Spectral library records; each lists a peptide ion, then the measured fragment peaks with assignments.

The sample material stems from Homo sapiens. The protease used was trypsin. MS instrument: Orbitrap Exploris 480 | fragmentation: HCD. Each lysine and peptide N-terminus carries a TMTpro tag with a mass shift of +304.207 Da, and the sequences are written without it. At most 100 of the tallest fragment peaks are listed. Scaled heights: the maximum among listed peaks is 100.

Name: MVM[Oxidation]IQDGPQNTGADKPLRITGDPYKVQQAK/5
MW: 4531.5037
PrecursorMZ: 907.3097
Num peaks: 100
110.071 8
115.087 11
155.082 12
175.119 10
226.119 12
227.067 6
230.170 38
232.177 13
233.180 14
242.150 8
268.943 8
283.141 7 int GPQ
305.215 38 tag ion
309.683 6
341.683 26
352.229 7
388.289 11
398.168 7 int QDGP
408.260 10 a1
436.255 56 b1
451.320 28 y1
482.072 6
507.329 15 a2
522.357 25 y2
535.289 6
535.323 100 b2
564.331 6
593.369 8
618.359 37 b3-CH4SO
650.415 14 y3
655.426 7 y6++
681.357 8
682.359 78 b3
689.173 6
689.425 8
689.675 8
731.445 22 b4-CH4SO
761.449 6 y4-NH3
765.436 7
767.449 8 a4
778.478 20 y4
784.981 6
785.483 49 y8++
792.497 9 int PYKV
795.440 24 b4
859.504 9 b5-CH4SO
860.747 7
874.507 12
874.755 14
875.406 9
877.544 11 y5
886.473 18
887.709 6
895.502 6 a5
901.156 8
919.232 12
923.501 9 b5
931.266 10
963.521 9
974.527 32 b6-CH4SO
999.930 12 y19+++
1000.598 6
1021.526 8
1031.550 13 b7-CH4SO
1038.527 27 b6
1048.615 6 int PYKVQQ
1071.484 6
1072.582 6
1073.841 8
1078.103 7
1078.351 7
1090.591 7
1094.947 7
1095.552 13 b7
1108.975 7
1113.962 9
1147.329 10
1161.692 6 y15++
1166.004 9
1185.726 11
1281.172 6
1281.658 6
1282.175 14
1298.271 10
1386.765 8
1387.435 8
1409.831 18
1412.837 10
1413.843 14
1414.843 20
1422.328 8
1428.812 6
1529.863 8
1569.964 18 y8
1928.062 6
2387.385 7
2387.972 7
2469.060 11
3853.971 12
3986.805 6
Match confidence: 0.99

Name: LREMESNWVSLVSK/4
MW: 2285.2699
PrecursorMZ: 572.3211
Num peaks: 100
110.071 9
114.055 3
120.081 21
136.076 10
137.009 6
143.118 5
159.092 100 Imm-W
159.113 3 int VS-CO
168.981 2
169.097 4 int VS-H2O
171.113 4
173.129 14 int SL-CO
175.119 6
183.150 3
185.165 8
187.108 4 int VS
201.123 9 int SL
226.666 5
230.170 10
233.181 7
256.122 9
256.992 5
269.680 3 y2++
298.134 3
298.984 13
305.214 18 tag ion
312.120 2
376.252 3
388.288 11
404.283 3
418.298 5 b1
435.892 5
451.320 42 y1
466.103 4
468.275 7
468.912 2
482.266 8 b5++
501.338 3
508.341 22
511.783 3
516.777 3 b6-H2O++
517.368 2
523.286 3
525.299 8
525.782 7 b6++
534.295 4
535.321 4
537.348 6
538.352 83 y2
544.377 3
548.338 3
548.373 4
549.339 3
567.797 3
568.805 16
582.306 4
582.803 78 b7++
599.317 9
610.388 4
611.314 7
617.313 3
619.411 3 y3-H2O
637.421 22 y3
638.383 14
652.401 4
660.848 2
661.345 5
661.385 5
661.846 42
665.396 3
667.334 3 b8-NH3++
675.844 32 b8++
678.448 3
679.381 2
686.416 7 b3-NH3
711.883 3
712.403 7
725.379 8 b9++
725.879 9 b9++ isotope
750.504 3 y4
751.373 3
751.467 5
759.388 2
759.887 34 b10-H2O++
768.895 6 b10++
793.475 4
808.489 7
811.433 2
837.537 8 y5
946.500 2 b5-NH3
1004.462 3
1010.480 4
1136.602 5 a7
1164.601 28 b7
1168.568 3
1322.688 3 a8
1323.688 4 a8 isotope
1350.688 3 b8
1363.651 3
1469.207 2
Match confidence: 0.99